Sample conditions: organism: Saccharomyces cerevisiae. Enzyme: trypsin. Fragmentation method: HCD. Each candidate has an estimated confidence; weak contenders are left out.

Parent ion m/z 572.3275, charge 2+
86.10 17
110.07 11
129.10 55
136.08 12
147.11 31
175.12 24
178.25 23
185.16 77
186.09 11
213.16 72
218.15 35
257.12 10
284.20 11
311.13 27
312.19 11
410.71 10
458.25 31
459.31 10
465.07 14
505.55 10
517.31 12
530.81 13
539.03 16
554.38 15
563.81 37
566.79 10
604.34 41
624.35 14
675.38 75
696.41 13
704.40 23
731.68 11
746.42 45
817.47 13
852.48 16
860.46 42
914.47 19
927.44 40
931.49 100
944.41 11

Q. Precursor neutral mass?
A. The expression (m/z − 1.00728) × 2 evaluates to 1142.640 Da.

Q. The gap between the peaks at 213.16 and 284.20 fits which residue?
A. Peak-to-peak difference 71.04; matches alanine (A), residue mass 71.04.

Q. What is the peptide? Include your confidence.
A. VLANAASTQIR
ID confidence: secure, 99%
Alternatives: none found

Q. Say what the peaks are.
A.
931.49 y9+
185.16 a2+
675.38 y6+
213.16 b2+
746.42 y7+
860.46 y8+
604.34 y5+
563.81 prec-NH3++
175.12 y1+
914.47 y9-NH3+
86.10 imm(L/I)
517.31 y4+
284.20 b3+
186.09 int AN
257.12 int ANA

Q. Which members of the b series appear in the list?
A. b2 and b3.